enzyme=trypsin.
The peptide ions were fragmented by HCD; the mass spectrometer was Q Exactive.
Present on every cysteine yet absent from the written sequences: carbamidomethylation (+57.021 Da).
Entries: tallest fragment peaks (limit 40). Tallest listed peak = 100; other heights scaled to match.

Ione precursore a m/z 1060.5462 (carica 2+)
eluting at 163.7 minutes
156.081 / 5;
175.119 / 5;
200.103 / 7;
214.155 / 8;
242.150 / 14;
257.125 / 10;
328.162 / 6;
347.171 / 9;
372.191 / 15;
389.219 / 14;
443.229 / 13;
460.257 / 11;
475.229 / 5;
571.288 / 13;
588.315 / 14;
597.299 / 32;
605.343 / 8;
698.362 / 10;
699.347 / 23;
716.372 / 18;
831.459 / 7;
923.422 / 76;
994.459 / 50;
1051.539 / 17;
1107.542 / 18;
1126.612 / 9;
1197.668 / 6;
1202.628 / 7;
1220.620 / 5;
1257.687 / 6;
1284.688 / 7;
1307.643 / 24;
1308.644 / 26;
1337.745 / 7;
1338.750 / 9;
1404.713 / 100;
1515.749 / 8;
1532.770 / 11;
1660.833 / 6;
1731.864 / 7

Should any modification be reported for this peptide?
Yes. Present: deamidation on N15.

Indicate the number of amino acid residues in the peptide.
It has 20 residues.

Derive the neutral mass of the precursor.
With 1.00728 as the proton mass, (m/z − 1.00728) × 2 = 2119.078 Da.

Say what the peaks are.
| m/z | ion |
|---|---|
| 1404.71 | y14 |
| 923.42 | y9 |
| 994.46 | y10 |
| 597.30 | y5 |
| 699.35 | b6-NH3 |
| 1107.54 | y11 |
| 716.37 | b6 |
| 1051.54 | precursor-H2O^2 |
| 372.19 | b3-NH3 |
| 389.22 | b3 |
| 242.15 | b2 |
| 588.32 | b5 |
| 571.29 | b5-NH3 |
| 443.23 | b4-NH3 |
| 460.26 | b4 |
| 1532.77 | y15 |
| 698.36 | b6-H2O |
| 257.13 | int(QQ) |
| 347.17 | int(FAQ) |
| 214.16 | a2 |
| 1515.75 | y15-NH3 |
| 1731.86 | y17 |
| 200.10 | int(AQ) |
| 1660.83 | y16 |
| 1197.67 | b11 |
| 328.16 | int(AQQ) |
| 475.23 | int(FAQQ) |
| 175.12 | y1 |
| 1220.62 | y12 |

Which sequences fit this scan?
1. QLFAQQPSLIAPGGN(deam)AYTSR [95%]

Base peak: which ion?
m/z 1404.713 = y14; the last 14 residues (PSLIAPGGNAYTSR), charge 1+.

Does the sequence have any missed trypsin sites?
No missed sites.

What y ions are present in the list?
y1, y5, y9, y10, y11, y12, y14, y15, y16 and y17.

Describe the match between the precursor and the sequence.
With a calculated m/z of 1060.5422, the error comes to +3.8 ppm.